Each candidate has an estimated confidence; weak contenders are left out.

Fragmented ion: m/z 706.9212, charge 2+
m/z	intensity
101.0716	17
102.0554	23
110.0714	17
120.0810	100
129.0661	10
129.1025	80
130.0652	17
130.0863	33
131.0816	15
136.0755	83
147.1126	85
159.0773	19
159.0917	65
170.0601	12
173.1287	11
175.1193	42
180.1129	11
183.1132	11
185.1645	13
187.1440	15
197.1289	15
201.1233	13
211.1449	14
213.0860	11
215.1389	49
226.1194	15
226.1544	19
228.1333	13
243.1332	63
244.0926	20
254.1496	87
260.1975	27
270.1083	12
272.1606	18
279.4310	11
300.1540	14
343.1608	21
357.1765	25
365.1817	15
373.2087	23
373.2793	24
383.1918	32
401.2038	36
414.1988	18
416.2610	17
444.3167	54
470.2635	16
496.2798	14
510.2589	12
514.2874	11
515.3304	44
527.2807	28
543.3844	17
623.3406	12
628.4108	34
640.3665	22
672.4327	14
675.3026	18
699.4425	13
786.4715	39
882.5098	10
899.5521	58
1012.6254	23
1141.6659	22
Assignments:
147.1126: y1 +K
260.1975: y2 +I
373.2793: y3 +L
444.3167: y4 +A
543.3844: y5 +V
672.4327: y6 +E
786.4715: y7 +N
899.5521: y8 +L
1012.6254: y9 +I
1141.6659: y10 +E
159.0773: b2 +GT
272.1606: b3 +I
401.2038: b4 +E
514.2874: b5 +I
129.1025: y1-H2O
130.0863: y1-NH3
254.1496: b3-H2O
383.1918: b4-H2O
496.2798: b5-H2O
131.0816: a2
373.2087: a4
300.1540: int(EVA)
343.1608: int(NEV)
357.1765: int(LNE)
414.1988: int(NEVA)
470.2635: int(EILN)
102.0554: imm(E)
ID: GTIEILNEVALIK (confidence 0.99)
Mods: none; Elemental formula: C64H113N15O20; Calculated mass: 1411.8286 Da; Backbone bonds with an ion: 11 of 12; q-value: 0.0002; Taxon: Elysia crispata; Order taken from the database: G1-T2

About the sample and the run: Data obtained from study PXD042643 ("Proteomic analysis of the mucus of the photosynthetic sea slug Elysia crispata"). Sample species: Elysia crispata. Sample details: material: mucus; time: adult. Digestion protease: trypsin. Measured on Q Exactive (HCD).